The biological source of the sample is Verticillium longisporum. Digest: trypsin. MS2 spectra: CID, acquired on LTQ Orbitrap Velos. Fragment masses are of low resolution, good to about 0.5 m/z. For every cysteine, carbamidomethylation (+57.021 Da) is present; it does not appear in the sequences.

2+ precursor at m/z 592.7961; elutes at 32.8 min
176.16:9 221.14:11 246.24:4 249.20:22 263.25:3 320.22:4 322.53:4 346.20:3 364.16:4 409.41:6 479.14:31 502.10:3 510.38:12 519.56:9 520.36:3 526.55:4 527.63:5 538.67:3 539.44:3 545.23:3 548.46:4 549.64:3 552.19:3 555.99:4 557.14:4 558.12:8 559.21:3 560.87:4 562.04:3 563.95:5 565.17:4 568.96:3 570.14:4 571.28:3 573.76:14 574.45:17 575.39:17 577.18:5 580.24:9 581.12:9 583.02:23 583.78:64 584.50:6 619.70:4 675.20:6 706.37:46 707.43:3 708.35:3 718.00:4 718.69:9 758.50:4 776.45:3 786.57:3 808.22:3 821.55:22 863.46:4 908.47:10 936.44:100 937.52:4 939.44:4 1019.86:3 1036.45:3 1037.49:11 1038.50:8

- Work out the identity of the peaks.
    246.24 y2
  409.41 y3
  510.38 y4
  706.37 y6
  821.55 y7
  936.44 y8
  1037.49 y9
  519.56 y9²⁺
  249.20 b2
  364.16 b3
  479.14 b4
  675.20 b6
  776.45 b7
  939.44 b8
  346.20 b3-H2O
  558.12 b5-H2O
  221.14 a2
  583.78 parent-H2O²⁺
  559.21 b5-H2O+i
  707.43 y6+i
  937.52 y8+i

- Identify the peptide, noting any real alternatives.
  1. FTDDPVTYVK | 0.99

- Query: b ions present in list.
  b2, b3, b4, b6, b7 and b8.

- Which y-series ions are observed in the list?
  y2, y3, y4, y6, y7, y8 and y9.

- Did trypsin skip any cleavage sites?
  No site was missed.

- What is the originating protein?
  Calnexin (BN1723_015813, A0A0G4N3N5), residues 657 to 666 (shared; other genes: 5).